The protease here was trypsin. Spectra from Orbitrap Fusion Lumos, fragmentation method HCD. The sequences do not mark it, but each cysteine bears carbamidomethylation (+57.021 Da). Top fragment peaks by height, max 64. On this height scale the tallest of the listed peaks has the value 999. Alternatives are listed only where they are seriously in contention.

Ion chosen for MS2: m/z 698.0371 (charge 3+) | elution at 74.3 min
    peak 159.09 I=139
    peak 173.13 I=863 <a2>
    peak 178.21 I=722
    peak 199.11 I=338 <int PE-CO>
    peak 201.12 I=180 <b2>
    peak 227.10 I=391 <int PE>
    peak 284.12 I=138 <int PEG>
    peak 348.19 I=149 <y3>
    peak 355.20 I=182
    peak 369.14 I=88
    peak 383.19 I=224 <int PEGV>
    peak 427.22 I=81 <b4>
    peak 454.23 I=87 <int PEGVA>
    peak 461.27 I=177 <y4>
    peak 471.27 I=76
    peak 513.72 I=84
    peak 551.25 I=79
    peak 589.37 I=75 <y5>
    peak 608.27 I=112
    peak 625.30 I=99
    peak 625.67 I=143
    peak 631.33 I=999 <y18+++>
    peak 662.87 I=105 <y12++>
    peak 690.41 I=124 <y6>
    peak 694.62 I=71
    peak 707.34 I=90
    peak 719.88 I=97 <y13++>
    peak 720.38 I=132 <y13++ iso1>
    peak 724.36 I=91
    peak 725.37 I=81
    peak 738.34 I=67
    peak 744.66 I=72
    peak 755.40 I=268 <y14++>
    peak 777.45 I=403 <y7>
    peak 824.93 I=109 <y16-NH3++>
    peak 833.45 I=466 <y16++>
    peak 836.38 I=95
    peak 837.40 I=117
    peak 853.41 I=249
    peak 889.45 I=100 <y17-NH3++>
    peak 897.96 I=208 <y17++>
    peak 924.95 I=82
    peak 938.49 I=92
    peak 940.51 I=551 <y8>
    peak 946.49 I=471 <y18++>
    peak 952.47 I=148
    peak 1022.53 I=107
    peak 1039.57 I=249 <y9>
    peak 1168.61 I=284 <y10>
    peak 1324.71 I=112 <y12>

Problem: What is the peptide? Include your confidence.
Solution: SLPEGVANGVEVYSTKINSK
Match probability: 99%